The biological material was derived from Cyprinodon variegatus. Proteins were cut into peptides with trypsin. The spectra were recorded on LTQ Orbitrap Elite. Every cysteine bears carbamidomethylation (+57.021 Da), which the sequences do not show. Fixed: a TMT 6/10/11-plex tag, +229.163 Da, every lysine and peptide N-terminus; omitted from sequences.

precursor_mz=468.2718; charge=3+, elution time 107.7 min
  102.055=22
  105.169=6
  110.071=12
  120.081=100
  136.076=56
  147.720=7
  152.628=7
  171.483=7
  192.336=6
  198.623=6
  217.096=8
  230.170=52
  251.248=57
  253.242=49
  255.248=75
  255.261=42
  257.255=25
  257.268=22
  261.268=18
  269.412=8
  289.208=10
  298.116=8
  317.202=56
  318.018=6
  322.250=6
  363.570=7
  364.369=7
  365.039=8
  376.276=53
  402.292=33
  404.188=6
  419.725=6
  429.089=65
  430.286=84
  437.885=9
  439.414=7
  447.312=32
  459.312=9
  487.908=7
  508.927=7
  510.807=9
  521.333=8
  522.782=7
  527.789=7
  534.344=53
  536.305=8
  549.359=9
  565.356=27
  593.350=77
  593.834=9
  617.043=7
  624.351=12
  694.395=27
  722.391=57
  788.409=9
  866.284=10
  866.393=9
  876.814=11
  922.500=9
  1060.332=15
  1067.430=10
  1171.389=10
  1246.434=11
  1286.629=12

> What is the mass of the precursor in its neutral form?
The neutral mass is 1401.794 Da, from (m/z − 1.00728) × 3.

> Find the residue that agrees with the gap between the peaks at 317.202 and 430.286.
They sit 113.084 apart, and that matches leucine or isoleucine (L/I) (residue mass 113.084).

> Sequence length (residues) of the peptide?
The peptide has 8 residues.

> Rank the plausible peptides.
SIYEFSAK
Reliability: near certain
Other possibilities: n/a

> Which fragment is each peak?
376.276 y1
447.312 y2
534.344 y3
317.202 b1
430.286 b2
593.350 b3
722.391 b4
289.208 a1
402.292 a2
565.356 a3
694.395 a4
102.055 immonium E
120.081 immonium F
136.076 immonium Y
230.170 cleaved tag

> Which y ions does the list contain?
y1, y2 and y3.

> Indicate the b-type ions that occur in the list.
b1, b2, b3 and b4.

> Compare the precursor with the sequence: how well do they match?
Theoretical m/z = 468.2709, thus error = +1.9 ppm.